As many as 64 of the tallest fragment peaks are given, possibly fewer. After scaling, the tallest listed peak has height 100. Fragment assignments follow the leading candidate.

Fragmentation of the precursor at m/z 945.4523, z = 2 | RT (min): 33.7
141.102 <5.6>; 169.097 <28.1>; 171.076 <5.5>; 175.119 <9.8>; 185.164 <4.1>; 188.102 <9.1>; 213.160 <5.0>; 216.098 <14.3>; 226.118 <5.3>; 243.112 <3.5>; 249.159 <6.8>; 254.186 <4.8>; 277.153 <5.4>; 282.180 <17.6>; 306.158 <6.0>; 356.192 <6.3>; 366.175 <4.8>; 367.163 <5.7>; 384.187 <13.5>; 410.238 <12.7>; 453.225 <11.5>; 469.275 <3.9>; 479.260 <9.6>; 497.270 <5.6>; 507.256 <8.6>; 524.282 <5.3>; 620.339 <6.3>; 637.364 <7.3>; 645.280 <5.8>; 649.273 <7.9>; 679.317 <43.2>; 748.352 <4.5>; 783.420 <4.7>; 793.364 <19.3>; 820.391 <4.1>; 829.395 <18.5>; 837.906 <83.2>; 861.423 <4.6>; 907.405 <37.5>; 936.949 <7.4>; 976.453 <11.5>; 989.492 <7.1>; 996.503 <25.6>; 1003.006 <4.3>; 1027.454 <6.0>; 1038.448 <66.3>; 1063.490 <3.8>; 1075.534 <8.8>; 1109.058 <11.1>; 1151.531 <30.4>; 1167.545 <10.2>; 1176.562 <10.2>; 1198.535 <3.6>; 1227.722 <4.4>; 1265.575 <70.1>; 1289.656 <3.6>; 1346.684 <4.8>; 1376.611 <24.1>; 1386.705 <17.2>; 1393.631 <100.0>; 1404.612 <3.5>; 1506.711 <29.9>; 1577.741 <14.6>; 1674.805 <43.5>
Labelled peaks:
* 175.119 = y1 +R
* 306.158 = y2 +M
* 453.225 = y3 +F
* 679.317 = y5 +PE
* 793.364 = y6 +N
* 907.405 = y7 +N
* 1038.448 = y8 +M
* 1151.531 = y9 +L
* 1265.575 = y10 +N
* 1393.631 = y11 +Q
* 1506.711 = y12 +I
* 1577.741 = y13 +A
* 1674.805 = y14 +P
* 837.906 = y14(2+)
* 216.098 = b2 +NT
* 384.187 = b4 +PA
* 497.270 = b5 +I
* 1376.611 = y11-NH3
* 829.395 = y14-NH3(2+)
* 366.175 = b4-H2O
* 367.163 = b4-NH3
* 479.260 = b5-H2O
* 188.102 = a2
* 356.192 = a4
* 469.275 = a5
* 141.102 = internal-PA-CO
* 169.097 = internal-PA
* 282.180 = internal-PAI
* 410.238 = internal-PAIQ
* 524.282 = internal-PAIQN
* 637.364 = internal-PAIQNL
Plausible peptides: {"NTPAIQNLMNNPEFMR": 0.99}
Precursor mass error: -1.2 ppm
Intensity explained: 77%
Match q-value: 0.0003
Observed mass: 1888.890 Da
Cleavage: one end was not made by the enzyme

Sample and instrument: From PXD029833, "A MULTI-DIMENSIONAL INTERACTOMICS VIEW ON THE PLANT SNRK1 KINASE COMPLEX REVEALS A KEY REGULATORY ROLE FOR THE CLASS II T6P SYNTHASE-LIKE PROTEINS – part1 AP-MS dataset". Sample origin: Arabidopsis thaliana. Protease for the digest: trypsin.